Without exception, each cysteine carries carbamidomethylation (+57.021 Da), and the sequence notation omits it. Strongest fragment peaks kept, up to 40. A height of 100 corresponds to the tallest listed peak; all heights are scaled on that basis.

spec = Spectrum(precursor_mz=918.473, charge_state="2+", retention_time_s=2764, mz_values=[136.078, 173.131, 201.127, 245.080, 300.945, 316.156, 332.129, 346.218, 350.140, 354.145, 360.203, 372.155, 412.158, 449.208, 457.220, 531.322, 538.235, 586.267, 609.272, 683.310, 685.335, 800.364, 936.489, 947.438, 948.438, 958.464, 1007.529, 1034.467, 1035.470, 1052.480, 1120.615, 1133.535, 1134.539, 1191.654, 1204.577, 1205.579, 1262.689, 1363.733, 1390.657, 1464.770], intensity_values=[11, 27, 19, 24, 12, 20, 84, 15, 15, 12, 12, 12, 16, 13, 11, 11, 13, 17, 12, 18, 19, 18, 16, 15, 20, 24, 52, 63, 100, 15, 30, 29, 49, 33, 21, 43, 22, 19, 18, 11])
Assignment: ENQTTAAIANYQAAIEK
Certainty: 0.99
Modifications: none
Formula: C78H126N22O29
Matched intensity: 23%
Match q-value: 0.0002
Order taken from the database: E1-Q3, N10-Q12, A13-K17
Assigned peaks:
y5: 531.32
y8: 936.49
y9: 1007.53
y10: 1120.62
y11: 1191.65
y12: 1262.69
y13: 1363.73
y14: 1464.77
b3: 372.16
b3-18: 354.15
imm(Y): 136.08

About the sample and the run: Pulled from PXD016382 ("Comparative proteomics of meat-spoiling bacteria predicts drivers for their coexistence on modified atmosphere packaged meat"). Sample details: material: bacterial cells; medium: meat simulation medium; time: exponential growth phase. For digestion, trypsin was used. The peptide ions were fragmented by HCD; the mass spectrometer was Q Exactive HF-X.